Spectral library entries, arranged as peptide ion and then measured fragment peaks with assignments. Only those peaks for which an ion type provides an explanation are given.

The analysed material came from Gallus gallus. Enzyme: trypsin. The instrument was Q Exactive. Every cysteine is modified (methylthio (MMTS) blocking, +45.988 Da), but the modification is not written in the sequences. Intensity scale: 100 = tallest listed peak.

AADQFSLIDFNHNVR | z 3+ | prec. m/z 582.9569
	120.081 <100> (imm F)
	901.424 <88> (y7)
	115.086 <71> (a2)
	1014.513 <55> (y8)
	786.401 <49> (y6)
	175.119 <40> (y1)
	507.761 <35> (y8^2)
	110.072 <31> (imm H)
	639.333 <29> (y5)
	1214.630 <27> (y10)
	607.818 <27> (y10^2)
	525.288 <20> (y4)
	258.108 <20> (b3)
	451.218 <18> (y7^2)
	1127.597 <17> (y9)
	388.231 <16> (y3)
	564.300 <15> (y9^2)
Estimated confidence: 0.99

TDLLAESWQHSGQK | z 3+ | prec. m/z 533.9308
	217.084 <100> (b2)
	189.087 <56> (a2)
	159.092 <55> (imm W)
	110.072 <50> (imm H)
	579.271 <46> (y10^2)
	556.284 <46> (y5)
	957.450 <41> (y8)
	330.167 <32> (b3)
	479.230 <31> (y8^2)
	419.226 <29> (y4)
	1157.524 <25> (y10)
	635.812 <22> (y11^2)
	870.418 <22> (y7)
	684.340 <21> (y6)
	667.314 <20> (y6-NH3)
	543.752 <18> (y9^2)
	1086.496 <18> (y9)
Estimated confidence: 0.99